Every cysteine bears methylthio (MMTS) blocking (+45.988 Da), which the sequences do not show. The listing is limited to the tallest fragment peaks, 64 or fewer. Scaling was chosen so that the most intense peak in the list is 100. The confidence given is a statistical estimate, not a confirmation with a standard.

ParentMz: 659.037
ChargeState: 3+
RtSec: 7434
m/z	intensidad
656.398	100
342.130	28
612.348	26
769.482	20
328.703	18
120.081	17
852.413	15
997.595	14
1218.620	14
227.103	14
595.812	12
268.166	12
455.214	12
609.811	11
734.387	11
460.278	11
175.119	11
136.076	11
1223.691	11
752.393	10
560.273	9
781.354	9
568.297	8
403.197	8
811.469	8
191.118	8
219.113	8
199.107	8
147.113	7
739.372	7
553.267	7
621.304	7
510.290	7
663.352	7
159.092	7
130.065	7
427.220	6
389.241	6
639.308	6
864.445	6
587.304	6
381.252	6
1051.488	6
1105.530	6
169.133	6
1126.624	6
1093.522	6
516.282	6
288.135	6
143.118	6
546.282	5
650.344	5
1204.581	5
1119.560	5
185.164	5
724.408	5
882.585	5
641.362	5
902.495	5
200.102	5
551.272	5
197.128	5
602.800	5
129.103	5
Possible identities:
- FASIYGIPEDIIPVAIEK (prob. 45%)
- FASLYGIPEDIIPVAIEK (prob. 45%)
Mass alone cannot separate the I and L versions.
Fragment annotation, assuming the first: 120.081: Imm-F; 129.103: y1-H2O; 136.076: Imm-Y; 147.113: y1; 169.133: internal PV-CO; 191.118: a2; 197.128: internal PV; 199.107: internal PE-CO; 219.113: b2; 227.103: internal PE; 268.166: internal GIP; 288.135: b3-H2O; 328.703: y6++; 342.130: internal PED; 381.252: internal IPVA; 389.241: y3; 455.214: internal IPED; 460.278: y4; 510.290: internal PVAIE; 568.297: internal PEDII; 612.348: y11++; 621.304: b6-H2O; 639.308: b6; 656.398: y6; 724.408: a7; 734.387: b7-H2O; 752.393: b7; 769.482: y7; 997.595: y9; 1093.522: b10; 1126.624: y10; 1223.691: y11

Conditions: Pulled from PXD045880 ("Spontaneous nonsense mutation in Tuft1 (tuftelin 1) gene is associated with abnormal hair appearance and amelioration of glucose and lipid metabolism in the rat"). Source species: Rattus norvegicus. Sample details: strain: BXH6 recombinant inbred; material: liver; genotype: Tuft1 nonsense mutant. Protease: trypsin. Instrument: Orbitrap Exploris 480, HCD.